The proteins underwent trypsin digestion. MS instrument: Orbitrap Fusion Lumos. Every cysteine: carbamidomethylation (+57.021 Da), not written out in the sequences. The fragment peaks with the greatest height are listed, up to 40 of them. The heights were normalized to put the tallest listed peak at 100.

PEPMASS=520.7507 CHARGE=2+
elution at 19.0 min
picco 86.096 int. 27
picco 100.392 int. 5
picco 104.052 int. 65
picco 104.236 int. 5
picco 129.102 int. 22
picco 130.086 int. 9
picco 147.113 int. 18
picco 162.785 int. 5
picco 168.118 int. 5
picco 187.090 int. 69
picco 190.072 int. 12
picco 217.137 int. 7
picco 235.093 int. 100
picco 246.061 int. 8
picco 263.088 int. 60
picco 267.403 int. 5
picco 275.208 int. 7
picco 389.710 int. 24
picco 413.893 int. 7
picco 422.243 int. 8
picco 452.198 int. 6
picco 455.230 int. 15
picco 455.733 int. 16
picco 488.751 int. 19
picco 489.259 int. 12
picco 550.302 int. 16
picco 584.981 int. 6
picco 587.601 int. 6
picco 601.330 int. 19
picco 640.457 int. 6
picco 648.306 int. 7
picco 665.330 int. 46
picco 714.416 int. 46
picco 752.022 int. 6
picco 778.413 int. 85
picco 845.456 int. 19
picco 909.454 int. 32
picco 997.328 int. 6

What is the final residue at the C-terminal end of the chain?
Lysine, written K.

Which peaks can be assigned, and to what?
147.113 → y1 +K
275.208 → y2 +K
422.243 → y3 +M[+15.9949]
550.302 → y4 +Q
665.330 → y5 +D
778.413 → y6 +I
389.710 → y6++
909.454 → y7 +M
455.230 → y7++
263.088 → b2 +MM
129.102 → y1-H2O
130.086 → y1-NH3
601.330 → y5-CH4SO
648.306 → y5-NH3
714.416 → y6-CH4SO
845.456 → y7-CH4SO
235.093 → a2
488.751 → prec-CH4SO++
86.096 → L/I immonium
104.052 → M immonium
455.733 → y7++ isotope

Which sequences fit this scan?
MMIDQM[+15.9949]KK (almost certain)

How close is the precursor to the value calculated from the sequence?
Against the calculated m/z of 520.7505, the error is +0.4 ppm.

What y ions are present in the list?
y1, y2, y3, y4, y5, y6 and y7.